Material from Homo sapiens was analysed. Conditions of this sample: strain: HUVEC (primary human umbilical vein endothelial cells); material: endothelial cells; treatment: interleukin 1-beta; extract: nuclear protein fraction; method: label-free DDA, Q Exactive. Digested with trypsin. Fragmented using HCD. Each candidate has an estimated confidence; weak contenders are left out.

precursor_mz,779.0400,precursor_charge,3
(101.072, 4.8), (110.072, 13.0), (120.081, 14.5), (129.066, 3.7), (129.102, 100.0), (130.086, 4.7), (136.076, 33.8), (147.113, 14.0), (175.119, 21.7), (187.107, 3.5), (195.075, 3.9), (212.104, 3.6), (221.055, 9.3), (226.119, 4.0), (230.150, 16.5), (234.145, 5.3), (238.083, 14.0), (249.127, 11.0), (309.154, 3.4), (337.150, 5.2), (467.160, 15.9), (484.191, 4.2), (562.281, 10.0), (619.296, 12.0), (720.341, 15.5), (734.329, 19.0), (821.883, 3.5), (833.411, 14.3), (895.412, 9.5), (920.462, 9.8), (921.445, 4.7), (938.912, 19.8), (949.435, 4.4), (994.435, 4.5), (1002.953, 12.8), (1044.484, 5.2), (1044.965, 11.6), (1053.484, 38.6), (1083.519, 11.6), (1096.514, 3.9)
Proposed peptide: TKTQSFC(cam)RNEYSLTGLC(cam)NR 99%
Backbone bonds with an ion: 11 of 18; Measured neutral mass: 2334.098 Da; Order taken from the database: T1-K2, C7-E10, S12-L13, L16-N18
What each peak is: y1 at 175.119 | y4 at 562.281 | y5 at 619.296 | y6 at 720.341 | y8 at 920.462 | y9 at 1083.519 | y13²⁺ at 821.883 | y14²⁺ at 895.412 | y15²⁺ at 938.912 | y16²⁺ at 1002.953 | y17²⁺ at 1053.484 | b2 at 230.150 | y16-NH3²⁺ at 994.435 | y17-H2O²⁺ at 1044.484 | y17-NH3²⁺ at 1044.965 | imm. Q at 101.072 | imm. F at 120.081 | imm. Y at 136.076